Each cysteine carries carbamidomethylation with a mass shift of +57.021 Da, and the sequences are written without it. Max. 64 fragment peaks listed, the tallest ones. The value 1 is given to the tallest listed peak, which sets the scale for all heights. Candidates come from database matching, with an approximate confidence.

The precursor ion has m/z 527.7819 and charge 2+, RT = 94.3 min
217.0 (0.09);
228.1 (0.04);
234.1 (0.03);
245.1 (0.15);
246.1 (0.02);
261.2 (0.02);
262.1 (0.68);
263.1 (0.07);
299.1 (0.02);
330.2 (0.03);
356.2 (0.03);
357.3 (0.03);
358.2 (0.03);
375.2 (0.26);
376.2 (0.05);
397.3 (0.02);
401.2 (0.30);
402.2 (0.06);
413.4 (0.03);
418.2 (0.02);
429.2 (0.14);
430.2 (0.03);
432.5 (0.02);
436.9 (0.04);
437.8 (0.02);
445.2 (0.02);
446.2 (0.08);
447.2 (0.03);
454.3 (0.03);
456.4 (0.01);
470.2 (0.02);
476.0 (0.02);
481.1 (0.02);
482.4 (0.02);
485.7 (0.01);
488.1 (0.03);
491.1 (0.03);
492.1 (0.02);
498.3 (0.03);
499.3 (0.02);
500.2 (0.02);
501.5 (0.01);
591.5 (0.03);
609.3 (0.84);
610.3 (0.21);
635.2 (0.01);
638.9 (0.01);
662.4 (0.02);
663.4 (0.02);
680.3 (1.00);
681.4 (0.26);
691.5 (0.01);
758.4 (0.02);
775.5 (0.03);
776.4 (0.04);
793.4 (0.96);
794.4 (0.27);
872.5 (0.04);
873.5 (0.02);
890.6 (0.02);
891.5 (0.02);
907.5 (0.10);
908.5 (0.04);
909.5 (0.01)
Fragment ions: a2 (234.1) | b2-NH3 or y2-NH3 (245.1) | b2 or y2 (262.1) | y3 or b3 (375.2) | a4 (418.2) | b4-NH3 (429.2) | b4-NH3 isotope (430.2) | b4 (446.2) | b4 isotope (447.2) | y8++ (454.3) | y5 (609.3) | y5 isotope (610.3) | y6 (680.3) | y6 isotope (681.4) | y7 (793.4) | y7 isotope (794.4) | y8 (907.5)
Assignment: FNLASFLDK
Confidence in the match: 99%
Modified residues: none
Chemical formula: C50H75N11O14
Calculated mass: 1053.5495 Da
Share of listed intensity explained: 77%
Source protein: Alkaline amylopullulanas (mhp605, Q5ZZV2)
Residues: 331-339

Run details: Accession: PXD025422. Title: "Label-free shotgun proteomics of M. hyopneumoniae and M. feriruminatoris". The study covers Mesomycoplasma hyopneumoniae 232 and Mycoplasma feriruminatoris. The sample: strain: 232; material: cells; medium: Hayflick medium without glucose with 0.5% sodium pyruvate; time: 48 h growth. The proteins underwent trypsin digestion. The peptide ions were fragmented by CID; the mass spectrometer was LTQ Orbitrap Velos. MS2 resolution: low (0.5 m/z tolerance).